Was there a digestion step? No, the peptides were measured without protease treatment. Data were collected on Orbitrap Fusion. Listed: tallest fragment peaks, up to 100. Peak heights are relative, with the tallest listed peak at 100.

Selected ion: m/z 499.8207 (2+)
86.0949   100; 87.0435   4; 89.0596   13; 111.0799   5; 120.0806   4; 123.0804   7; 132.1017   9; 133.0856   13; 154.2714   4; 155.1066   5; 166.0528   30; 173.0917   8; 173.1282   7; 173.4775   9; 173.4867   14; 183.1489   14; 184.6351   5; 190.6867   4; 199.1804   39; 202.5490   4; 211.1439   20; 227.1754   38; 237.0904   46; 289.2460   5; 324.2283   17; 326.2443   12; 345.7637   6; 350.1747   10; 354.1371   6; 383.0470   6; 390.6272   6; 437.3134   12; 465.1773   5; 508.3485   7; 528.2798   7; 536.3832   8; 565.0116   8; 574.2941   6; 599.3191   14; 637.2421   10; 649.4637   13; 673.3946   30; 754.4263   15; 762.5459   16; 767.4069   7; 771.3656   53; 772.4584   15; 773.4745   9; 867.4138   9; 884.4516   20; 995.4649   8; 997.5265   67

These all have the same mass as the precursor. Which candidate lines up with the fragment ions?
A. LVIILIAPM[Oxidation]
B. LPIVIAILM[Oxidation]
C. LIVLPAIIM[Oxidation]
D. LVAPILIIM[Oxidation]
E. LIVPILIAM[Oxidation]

Candidate E: LIVPILIAM[Oxidation].

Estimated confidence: 0.99
Identified fragments:
* 86.0949 = L/I immonium
* 237.0904 = y2
* 199.1804 = a2
* 227.1754 = b2
* 673.3946 = y6
* 166.0528 = y1
* 211.1439 = internal PI
* 324.2283 = internal PIL
* 762.5459 = b7
* 772.4584 = y7
* 183.1489 = internal PI-28
* 649.4637 = b6
* 326.2443 = b3
* 437.3134 = internal PILI
* 350.1747 = y3
* 536.3832 = b5
* 173.0917 = y2-64
* 508.3485 = internal PILIA